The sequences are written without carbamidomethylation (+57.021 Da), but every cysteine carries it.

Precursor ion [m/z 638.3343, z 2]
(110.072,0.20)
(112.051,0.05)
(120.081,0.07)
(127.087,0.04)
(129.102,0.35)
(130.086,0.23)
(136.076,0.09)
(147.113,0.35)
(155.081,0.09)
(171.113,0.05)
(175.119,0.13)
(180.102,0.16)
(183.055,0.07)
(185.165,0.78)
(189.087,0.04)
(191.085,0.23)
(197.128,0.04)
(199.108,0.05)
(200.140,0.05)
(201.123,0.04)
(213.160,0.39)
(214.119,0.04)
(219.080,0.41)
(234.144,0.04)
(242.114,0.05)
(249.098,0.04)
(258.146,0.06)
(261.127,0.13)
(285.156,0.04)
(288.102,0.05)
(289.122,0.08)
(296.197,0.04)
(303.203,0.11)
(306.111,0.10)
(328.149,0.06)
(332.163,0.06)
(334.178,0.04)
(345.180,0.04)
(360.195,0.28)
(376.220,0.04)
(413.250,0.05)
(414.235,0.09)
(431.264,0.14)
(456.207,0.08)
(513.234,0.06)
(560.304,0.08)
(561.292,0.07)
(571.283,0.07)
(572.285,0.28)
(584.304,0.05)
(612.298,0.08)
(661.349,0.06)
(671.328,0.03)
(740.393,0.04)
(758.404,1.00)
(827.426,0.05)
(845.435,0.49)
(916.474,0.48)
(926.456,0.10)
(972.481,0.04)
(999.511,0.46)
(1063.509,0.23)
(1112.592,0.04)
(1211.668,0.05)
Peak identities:
  758.404 y7+
  185.165 a2+
  845.435 y8+
  916.474 y9+
  999.511 y10-CH4SO+
  219.080 internal M[Oxidation]A
  213.160 b2+
  129.102 y1-H2O+
  147.113 y1+
  360.195 b3+
  130.086 y1-NH3+
  191.085 internal M[Oxidation]A-CO
  1063.509 y10+
  431.264 y4+
  261.127 internal IM[Oxidation]
  303.203 y3+
  306.111 internal M[Oxidation]AS
  414.235 y4-NH3+
  560.304 y5+
  456.207 internal PTEQ
  612.298 internal PTEQGV
  661.349 y6+
  513.234 internal PTEQG
  328.149 internal PTE
  332.163 internal IM[Oxidation]A
  827.426 y8-H2O+
  413.250 y4-H2O+
  288.102 internal M[Oxidation]AS-H2O
  199.108 internal PT
  171.113 internal PT-CO
  285.156 internal QGV
  296.197 b3-CH4SO+
  740.393 y7-H2O+
  1112.592 y11-CH4SO+
Assignment: VIM[Oxidation]ASPTEQGVK, almost certain
Modifications: oxidation on M3 | Formula: C54H94N14O19S | Error: +0.0 ppm | Measured neutral mass: 1274.654 Da | Residues whose order the peaks leave open: V1-I2, G10-V11

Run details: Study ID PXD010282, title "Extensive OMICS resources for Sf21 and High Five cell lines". Organisms in this study: Spodoptera frugiperda and Trichoplusia ni. Recorded for this sample: strain: Sf21; material: cells; extract: tryptic peptides, high pH reversed-phase prefractionated; method: MaxQuant Andromeda peak list, HCD FTMS. Enzyme used for proteolysis: trypsin. Charge deconvolution was applied to those fragments whose charge was readable.